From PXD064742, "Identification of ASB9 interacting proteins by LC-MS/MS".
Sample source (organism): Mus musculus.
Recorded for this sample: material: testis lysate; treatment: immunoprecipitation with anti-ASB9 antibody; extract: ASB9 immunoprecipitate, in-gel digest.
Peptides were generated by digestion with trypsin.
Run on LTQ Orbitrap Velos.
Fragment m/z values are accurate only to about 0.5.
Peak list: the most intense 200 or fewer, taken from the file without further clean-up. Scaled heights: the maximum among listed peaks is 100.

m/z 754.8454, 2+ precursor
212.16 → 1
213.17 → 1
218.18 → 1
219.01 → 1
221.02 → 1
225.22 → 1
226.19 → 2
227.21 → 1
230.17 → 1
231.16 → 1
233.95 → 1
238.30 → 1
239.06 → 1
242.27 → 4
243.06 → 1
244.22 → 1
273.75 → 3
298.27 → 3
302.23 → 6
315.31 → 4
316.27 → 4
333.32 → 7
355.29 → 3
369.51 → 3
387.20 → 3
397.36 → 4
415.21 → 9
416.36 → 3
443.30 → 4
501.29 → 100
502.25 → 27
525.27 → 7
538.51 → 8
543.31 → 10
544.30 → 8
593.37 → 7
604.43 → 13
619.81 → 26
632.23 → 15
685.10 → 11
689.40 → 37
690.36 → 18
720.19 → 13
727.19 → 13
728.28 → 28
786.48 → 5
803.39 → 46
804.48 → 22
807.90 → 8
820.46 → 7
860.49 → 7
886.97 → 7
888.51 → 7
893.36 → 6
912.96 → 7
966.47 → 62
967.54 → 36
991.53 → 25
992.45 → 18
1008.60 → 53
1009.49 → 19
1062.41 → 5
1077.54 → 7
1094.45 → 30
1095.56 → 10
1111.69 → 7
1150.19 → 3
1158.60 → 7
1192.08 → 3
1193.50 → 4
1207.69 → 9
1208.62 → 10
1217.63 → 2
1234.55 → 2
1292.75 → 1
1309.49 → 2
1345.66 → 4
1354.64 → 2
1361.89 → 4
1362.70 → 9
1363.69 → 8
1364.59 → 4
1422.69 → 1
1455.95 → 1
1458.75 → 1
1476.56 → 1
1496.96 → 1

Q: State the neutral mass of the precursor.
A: Subtract 1.00728 from the m/z and multiply the result by 2: 1507.676 Da.

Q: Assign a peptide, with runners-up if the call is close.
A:
- DGELQYNGMPAWK | 0.99

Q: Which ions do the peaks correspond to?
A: 302.23 [b3] | 315.31 [y2-H2O] | 333.32 [y2] | 415.21 [b4] | 416.36 [b4 13C] | 501.29 [y4] | 502.25 [y4 13C] | 525.27 [b5-H2O] | 543.31 [b5] | 604.43 [y10^2] | 632.23 [y5] | 689.40 [y6] | 690.36 [y6 13C] | 786.48 [y7-NH3] | 803.39 [y7] | 804.48 [y7 13C] | 820.46 [b7] | 860.49 [b8-NH3] | 966.47 [y8] | 967.54 [y8 13C] | 991.53 [b9-NH3] | 992.45 [b9-NH3 13C] | 1008.60 [b9] | 1009.49 [b9 13C] | 1094.45 [y9] | 1095.56 [y9 13C] | 1158.60 [b11-H2O] | 1207.69 [y10] | 1345.66 [b12-NH3] | 1362.70 [b12] | 1363.69 [b12 13C]

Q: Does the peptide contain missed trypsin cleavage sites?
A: No, none.

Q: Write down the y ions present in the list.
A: y2, y4, y5, y6, y7, y8, y9 and y10.

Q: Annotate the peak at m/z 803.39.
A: m/z 803.39, ion y7, the last 7 residues (NGMPAWK), charge 1+.